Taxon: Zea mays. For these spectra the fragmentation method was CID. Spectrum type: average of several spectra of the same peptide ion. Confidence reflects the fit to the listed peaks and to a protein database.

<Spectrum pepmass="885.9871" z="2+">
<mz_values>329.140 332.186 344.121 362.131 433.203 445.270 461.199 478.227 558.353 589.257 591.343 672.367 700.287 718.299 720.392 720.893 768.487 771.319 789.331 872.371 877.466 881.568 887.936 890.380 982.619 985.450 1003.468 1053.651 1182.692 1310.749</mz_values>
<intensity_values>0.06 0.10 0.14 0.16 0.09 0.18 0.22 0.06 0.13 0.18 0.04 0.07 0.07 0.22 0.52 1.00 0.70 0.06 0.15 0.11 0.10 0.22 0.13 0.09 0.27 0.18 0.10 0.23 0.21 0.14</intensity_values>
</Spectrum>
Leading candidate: MTEVQEATLPIILQGK, 0.99
Modified residues: none; Theoretical neutral mass: 1769.9597 Da; Explained intensity: 69%
Annotation: {"internal-QEA": 329.140, "y3": 332.186, "b3-H2O": 344.121, "b3": 362.131, "a4": 433.203, "y4": 445.270, "b4": 461.199, "y5": 558.353, "b5": 589.257, "b6-H2O": 700.287, "b6": 718.299, "y7": 768.487, "b7-H2O": 771.319, "b7": 789.331, "b8-H2O": 872.371, "precursor-NH3²⁺": 877.466, "y8": 881.568, "b8": 890.380, "y9": 982.619, "b9-H2O": 985.450, "b9": 1003.468, "y10": 1053.651, "y11": 1182.692, "y12": 1310.749}